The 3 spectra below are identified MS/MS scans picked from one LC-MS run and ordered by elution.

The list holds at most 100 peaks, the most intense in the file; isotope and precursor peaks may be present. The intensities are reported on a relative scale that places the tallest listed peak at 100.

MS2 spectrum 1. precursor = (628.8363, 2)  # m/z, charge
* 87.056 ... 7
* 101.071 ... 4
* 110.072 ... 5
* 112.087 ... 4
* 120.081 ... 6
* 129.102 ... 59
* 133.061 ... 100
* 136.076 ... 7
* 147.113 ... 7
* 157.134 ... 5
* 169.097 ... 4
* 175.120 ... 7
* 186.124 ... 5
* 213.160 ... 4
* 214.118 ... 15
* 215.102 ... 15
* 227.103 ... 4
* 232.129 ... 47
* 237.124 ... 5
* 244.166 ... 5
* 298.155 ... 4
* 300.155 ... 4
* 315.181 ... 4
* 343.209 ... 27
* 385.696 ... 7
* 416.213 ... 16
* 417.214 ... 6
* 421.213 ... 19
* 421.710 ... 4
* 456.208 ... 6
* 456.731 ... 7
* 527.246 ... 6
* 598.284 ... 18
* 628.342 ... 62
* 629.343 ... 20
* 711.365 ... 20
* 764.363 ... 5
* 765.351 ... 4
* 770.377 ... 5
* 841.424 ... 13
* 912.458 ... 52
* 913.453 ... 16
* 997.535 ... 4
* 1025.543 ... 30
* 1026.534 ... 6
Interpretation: KWPETQAAIVN (confident, 99%)
Bond coverage: 6 of 10 | Precursor neutral mass: 1255.658 Da | Peptide ends: one end was not made by the enzyme
Matched peaks:
133.061 y_1
912.458 b_8
232.129 y_2
1025.543 b_9
421.213 b_7++
598.284 internal PETQAA
215.102 y_2-NH3
214.118 y_2-H2O
841.424 b_7
87.056 immonium N
385.696 b_6++
456.731 b_8++
456.208 internal PETQ
527.246 internal PETQA
770.377 b_6
298.155 b_2-NH3
315.181 b_2
421.710 b_7++ iso1
227.103 internal PE
213.160 internal IV
101.071 immonium Q

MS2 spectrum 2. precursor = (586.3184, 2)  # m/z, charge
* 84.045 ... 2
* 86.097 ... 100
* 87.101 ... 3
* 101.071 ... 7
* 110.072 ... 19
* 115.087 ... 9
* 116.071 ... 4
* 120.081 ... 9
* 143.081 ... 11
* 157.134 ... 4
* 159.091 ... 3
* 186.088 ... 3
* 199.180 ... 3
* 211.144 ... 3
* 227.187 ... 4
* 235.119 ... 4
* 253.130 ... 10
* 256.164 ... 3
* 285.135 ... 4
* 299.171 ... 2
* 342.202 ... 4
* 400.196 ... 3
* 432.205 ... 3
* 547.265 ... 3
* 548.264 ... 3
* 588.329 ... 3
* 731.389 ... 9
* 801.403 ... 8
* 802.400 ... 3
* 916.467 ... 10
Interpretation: AAIGQALFFHP (confident, 99%)
Bond coverage: 7 of 10 | Precursor neutral mass: 1170.622 Da | Peptide ends: one end was not made by the enzyme
Matched peaks:
86.097 immonium L/I
110.072 immonium H
143.081 b_2
253.130 y_2
916.467 y_8
115.087 a_2
731.389 y_6
120.081 immonium F
101.071 immonium Q
235.119 y_2-H2O
285.135 internal FH
116.071 y_1
87.101 immonium L/I iso1
432.205 internal FFH
186.088 internal GQ
547.265 y_4
256.164 b_3
400.196 y_3
299.171 internal IGQ
84.045 immonium Q-NH3

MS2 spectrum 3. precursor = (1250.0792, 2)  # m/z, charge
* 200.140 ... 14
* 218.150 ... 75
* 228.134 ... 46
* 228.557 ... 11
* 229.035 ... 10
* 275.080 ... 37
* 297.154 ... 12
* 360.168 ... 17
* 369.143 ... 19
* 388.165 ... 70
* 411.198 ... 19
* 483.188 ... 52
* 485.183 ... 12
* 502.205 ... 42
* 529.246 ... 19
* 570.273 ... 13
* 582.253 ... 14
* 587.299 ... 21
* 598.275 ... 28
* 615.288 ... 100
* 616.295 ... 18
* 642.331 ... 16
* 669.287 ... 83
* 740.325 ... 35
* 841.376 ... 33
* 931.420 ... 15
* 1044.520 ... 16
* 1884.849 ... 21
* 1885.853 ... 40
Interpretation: NLC[Carbamidomethyl]NIPC[Carbamidomethyl]SALLSSDITASVNC[Trioxidation]AK (probable, 90%)
Bond coverage: 11 of 22 | Precursor neutral mass: 2498.144 Da
Matched peaks:
615.288 b_5
669.287 y_6
218.150 y_2
388.165 b_3
483.188 y_4
228.134 b_2
502.205 b_4
1885.853 y_18 iso1
275.080 internal C[Carbamidomethyl]N
740.325 y_7
841.376 y_8
587.299 a_5
1884.849 y_18
529.246 internal PC[Carbamidomethyl]SAL
369.143 y_3
616.295 b_5 iso1
360.168 a_3
642.331 internal PC[Carbamidomethyl]SALL
200.140 a_2
582.253 y_5
485.183 b_4-NH3

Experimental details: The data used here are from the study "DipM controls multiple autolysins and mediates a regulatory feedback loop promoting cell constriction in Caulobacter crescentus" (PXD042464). This one is from Caulobacter vibrioides. Experimental condition: strain: NA1000 derivative; material: cells; extract: anti-FLAG co-immunoprecipitation after formaldehyde crosslinking. Cleavage enzyme: trypsin. Instrument: Q Exactive Plus; fragmentation: HCD.